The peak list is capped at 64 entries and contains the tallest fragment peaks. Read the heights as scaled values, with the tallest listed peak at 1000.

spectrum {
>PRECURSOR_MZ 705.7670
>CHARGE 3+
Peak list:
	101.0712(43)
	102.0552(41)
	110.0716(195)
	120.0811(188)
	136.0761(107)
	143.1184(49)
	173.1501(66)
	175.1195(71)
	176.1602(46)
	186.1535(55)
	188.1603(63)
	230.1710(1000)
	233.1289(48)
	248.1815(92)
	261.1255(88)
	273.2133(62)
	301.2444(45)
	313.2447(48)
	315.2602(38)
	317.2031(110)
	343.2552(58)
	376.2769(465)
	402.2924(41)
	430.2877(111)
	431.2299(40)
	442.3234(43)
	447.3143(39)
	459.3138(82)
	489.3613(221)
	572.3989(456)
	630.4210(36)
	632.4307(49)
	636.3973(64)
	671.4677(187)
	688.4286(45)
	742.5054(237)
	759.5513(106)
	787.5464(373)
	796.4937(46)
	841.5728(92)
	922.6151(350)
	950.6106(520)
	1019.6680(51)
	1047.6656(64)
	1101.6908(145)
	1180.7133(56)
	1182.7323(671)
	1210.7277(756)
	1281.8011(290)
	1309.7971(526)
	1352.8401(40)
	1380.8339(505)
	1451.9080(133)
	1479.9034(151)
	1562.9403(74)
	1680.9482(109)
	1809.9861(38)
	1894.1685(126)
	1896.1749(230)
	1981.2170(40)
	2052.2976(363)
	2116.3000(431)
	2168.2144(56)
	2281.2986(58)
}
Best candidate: (tmt)-SLK(tmt)YPYVAVM(ox)LK(tmt)
Probability correct: 0.99
Alternative assignments: n/a
Molecular formula: C92[13C]12H170N17[15N]3O23S | Share of listed intensity explained: 72% | Cleavages seen: 11 of 11 | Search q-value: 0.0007 | Taxon: Homo sapiens | Neutral mass: 2114.279 Da | Order not shown by the fragments: none
Annotation: Y immonium 136.08, intact tag 230.17, b1 317.20, y1 376.28, a2 402.29, b2 430.29, internal PYVA 431.23, y2 489.36, y3-CH4SO 572.40, y3 636.40, y4-CH4SO 671.47, y5-CH4SO 742.51, a3 759.55, b3 787.55, y6-CH4SO 841.57, a4 922.62, b4 950.61, a5 1019.67, b5 1047.67, y8-CH4SO 1101.69, a6 1182.73, b6 1210.73, a7 1281.80, b7 1309.80, a8 1352.84, b8 1380.83, a9 1451.91, b9 1479.90, b10-CH4SO 1562.94

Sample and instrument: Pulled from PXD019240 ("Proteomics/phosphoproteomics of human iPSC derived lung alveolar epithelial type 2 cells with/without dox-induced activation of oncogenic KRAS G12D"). The sample was taken from Homo sapiens. The sample: strain: iPSC line with NKX2-1 GFP and SFTPC tdTomato reporters; material: iPSC-derived alveolar epithelial type 2 cells; genotype: doxycycline-inducible KRAS G12D in AAVS1; extract: whole proteome; tmt mix: doxycycline vs vehicle. Enzymatic digestion was performed using trypsin. Instrument: Q Exactive HF-X. Note that fragments of known charge are reported as if singly charged.